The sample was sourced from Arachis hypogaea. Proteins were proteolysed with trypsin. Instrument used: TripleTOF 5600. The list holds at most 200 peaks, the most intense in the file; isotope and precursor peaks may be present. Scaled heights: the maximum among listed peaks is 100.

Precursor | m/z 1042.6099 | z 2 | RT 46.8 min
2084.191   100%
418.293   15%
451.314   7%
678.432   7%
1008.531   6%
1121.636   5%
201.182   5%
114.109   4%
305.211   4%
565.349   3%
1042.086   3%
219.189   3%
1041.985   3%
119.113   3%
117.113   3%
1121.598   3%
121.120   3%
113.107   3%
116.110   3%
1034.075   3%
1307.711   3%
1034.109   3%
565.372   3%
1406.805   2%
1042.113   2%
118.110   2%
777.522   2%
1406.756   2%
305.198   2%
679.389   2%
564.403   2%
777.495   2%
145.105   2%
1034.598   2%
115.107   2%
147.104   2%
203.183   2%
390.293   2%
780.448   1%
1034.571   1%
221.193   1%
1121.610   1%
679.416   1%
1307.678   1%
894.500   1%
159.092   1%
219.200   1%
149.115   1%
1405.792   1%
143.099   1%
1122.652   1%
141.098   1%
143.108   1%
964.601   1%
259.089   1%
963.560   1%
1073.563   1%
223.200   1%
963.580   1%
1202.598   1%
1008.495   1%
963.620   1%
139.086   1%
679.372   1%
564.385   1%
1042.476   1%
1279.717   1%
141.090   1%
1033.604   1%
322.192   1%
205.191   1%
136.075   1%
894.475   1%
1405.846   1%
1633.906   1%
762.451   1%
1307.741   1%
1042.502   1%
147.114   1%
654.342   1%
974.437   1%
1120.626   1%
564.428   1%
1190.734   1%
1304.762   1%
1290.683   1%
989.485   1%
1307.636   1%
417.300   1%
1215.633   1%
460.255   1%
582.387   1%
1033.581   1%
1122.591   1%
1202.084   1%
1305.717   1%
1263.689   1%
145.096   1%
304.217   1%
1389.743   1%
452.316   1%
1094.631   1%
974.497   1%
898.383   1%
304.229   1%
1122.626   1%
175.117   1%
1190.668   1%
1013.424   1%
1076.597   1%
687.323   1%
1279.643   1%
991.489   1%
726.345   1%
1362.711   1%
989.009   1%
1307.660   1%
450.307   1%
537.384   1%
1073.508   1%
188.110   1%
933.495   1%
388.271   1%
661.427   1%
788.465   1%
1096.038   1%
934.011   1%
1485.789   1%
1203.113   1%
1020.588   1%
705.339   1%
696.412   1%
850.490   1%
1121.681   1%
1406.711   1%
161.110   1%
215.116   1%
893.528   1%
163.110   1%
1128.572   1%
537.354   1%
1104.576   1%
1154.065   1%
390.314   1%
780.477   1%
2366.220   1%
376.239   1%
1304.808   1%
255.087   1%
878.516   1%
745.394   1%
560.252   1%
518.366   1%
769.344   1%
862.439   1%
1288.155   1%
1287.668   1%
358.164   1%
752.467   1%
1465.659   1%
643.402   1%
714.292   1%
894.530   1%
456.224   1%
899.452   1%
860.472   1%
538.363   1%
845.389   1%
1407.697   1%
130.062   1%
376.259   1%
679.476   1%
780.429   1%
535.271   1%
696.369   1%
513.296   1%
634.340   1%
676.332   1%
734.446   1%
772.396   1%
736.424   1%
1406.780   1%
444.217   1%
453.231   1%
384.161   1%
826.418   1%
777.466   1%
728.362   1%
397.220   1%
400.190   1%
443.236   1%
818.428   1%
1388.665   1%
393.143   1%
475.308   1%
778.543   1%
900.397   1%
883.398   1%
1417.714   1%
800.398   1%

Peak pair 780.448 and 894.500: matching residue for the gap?
The difference is 114.052, which corresponds to asparagine (N), residue mass 114.043.

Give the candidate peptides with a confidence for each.
(itraq8)-IFNTNNLWVNLK(itraq8) - 99%

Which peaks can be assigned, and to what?
mz,ion
113.107,reporter ion
114.109,reporter ion
115.107,reporter ion
116.110,reporter ion
117.113,reporter ion
118.110,reporter ion
119.113,reporter ion
121.120,reporter ion
159.092,imm W
305.211,whole tag
390.293,a1
418.293,b1
451.314,y1
452.316,y1 13C
564.403,y2
565.372,b2
678.432,y3
679.416,b3
762.451,b4-18
777.522,y4
780.448,b4
894.500,b5
963.580,y5
991.489,b6-17
1008.531,b6
1033.604,precursor-18^2
1034.109,precursor-17^2
1104.576,b7-17
1121.636,b7
1290.683,b8-17
1304.762,y8
1307.711,b8
1389.743,b9-17
1405.792,y9
1406.756,b9
1633.906,b11
2084.191,precursor

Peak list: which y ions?
y1, y2, y3, y4, y5, y8 and y9.